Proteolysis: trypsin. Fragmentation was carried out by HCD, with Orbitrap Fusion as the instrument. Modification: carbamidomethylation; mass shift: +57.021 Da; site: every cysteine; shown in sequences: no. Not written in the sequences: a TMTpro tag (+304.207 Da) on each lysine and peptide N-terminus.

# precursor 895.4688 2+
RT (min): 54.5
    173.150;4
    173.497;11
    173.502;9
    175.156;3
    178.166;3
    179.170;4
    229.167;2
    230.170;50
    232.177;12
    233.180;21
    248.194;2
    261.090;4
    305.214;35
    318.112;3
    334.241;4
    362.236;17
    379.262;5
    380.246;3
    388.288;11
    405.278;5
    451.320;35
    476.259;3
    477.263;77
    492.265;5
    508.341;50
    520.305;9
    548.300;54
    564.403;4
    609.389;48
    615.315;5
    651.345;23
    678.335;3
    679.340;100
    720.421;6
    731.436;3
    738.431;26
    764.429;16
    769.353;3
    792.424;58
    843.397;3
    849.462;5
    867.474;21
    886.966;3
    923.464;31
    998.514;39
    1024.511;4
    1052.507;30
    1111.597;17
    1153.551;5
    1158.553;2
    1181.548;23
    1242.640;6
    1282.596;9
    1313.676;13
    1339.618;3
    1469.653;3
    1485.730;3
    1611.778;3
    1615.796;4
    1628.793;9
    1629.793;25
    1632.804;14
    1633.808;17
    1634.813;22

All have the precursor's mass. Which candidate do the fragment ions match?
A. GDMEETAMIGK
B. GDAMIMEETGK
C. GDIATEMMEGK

Answer: B
Counting the matched b and y ions gives 7 for A, 19 for B and 8 for C.

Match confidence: confident
Peak annotations:
261.090: ME internal
305.214: cleaved tag
318.112: DAM internal
334.241: a(1)
362.236: b(1)
451.320: y(1)
477.263: b(2)
508.341: y(2)
520.305: a(3)
548.300: b(3)
609.389: y(3)
651.345: a(4)
679.340: b(4)
720.421: y(4)-18
738.431: y(4)
764.429: a(5)
792.424: b(5)
849.462: y(5)-18
867.474: y(5)
923.464: b(6)
998.514: y(6)
1024.511: a(7)
1052.507: b(7)
1111.597: y(7)
1153.551: a(8)
1181.548: b(8)
1242.640: y(8)
1282.596: b(9)
1313.676: y(9)
1339.618: b(10)